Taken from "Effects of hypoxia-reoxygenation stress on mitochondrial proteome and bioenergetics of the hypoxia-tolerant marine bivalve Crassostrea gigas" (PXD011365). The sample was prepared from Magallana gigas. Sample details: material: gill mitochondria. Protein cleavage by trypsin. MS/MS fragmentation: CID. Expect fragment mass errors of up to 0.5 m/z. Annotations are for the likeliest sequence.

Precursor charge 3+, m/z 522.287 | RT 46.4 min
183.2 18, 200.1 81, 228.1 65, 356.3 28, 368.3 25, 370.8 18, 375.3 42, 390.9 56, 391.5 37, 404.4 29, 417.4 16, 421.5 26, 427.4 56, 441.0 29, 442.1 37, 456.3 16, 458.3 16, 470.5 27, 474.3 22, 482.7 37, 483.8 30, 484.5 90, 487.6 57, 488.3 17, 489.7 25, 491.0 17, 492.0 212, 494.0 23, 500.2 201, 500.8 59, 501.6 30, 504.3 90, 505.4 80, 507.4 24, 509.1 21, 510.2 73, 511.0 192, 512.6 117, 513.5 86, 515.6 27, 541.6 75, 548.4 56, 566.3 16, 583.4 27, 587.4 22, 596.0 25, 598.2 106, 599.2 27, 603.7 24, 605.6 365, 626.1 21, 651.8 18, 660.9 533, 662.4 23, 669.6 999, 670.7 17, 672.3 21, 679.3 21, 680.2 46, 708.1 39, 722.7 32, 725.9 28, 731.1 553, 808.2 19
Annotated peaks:
375.3,y3
474.3,y4
427.4,y7++
492.0,y8++
548.4,y9++
605.6,y10++
669.6,y11++
725.9,y12++
484.5,y12+++
228.1,b2
356.3,b3
583.4,b5
200.1,a2
Peptide candidates:
#1 NLQNLELHEVVTR (99%)
Chemical formula: C67H113N21O22
Calculated mass: 1563.8369 Da
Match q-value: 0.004
Observed mass: 1563.839 Da
Order taken from the database: L7-E9, V11-R13